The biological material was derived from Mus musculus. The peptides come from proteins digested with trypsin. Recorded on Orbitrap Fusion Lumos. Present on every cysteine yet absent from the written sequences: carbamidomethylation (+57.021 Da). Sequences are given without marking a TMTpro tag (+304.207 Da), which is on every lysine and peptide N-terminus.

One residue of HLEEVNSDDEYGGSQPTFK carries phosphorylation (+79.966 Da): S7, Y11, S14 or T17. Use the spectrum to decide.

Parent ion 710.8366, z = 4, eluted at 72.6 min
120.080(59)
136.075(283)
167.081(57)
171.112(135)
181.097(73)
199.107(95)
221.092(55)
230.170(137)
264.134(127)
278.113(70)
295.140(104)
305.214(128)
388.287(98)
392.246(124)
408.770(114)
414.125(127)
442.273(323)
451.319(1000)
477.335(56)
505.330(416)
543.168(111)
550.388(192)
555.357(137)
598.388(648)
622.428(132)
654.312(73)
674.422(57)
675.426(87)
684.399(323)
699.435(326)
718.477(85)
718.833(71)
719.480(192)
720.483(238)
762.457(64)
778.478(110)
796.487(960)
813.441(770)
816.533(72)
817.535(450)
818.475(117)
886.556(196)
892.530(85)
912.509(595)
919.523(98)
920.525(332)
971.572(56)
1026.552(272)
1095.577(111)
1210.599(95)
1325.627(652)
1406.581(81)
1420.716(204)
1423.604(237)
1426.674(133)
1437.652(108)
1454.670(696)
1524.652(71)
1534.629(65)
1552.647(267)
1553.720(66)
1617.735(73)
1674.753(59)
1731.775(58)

The fragment evidence, b_9 at 1423.604 and b_10 at 1552.647, agrees with S7 but not with Y11. S7, not S14, is consistent with b_9 at 1423.604 and b_10 at 1552.647. The fragment evidence, y_3 at 699.435, y_4 at 796.487 and b_10 at 1552.647, agrees with S7 but not with T17. S7 is the site: HLEEVNS[+79.9663]DDEYGGSQPTFK.

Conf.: secure, 99%
Ions assigned:
451.319,y_1
598.388,y_2
699.435,y_3
796.487,y_4
442.273,b_1
555.357,b_2
684.399,b_3
813.441,b_4
912.509,b_5
1026.552,b_6
1423.604,b_9
1552.647,b_10
778.478,y_4-H2O
1095.577,b_7-H3PO4
1210.599,b_8-H3PO4
1325.627,b_9-H3PO4
1406.581,b_9-NH3
1454.670,b_10-H3PO4
1534.629,b_10-H2O
1617.735,b_11-H3PO4
1674.753,b_12-H3PO4
1731.775,b_13-H3PO4
1524.652,a_10
171.112,internal-PT-CO
181.097,internal-PT-H2O
199.107,internal-PT
221.092,internal-YG
278.113,internal-YGG
120.080,imm F
136.075,imm Y
305.214,intact tag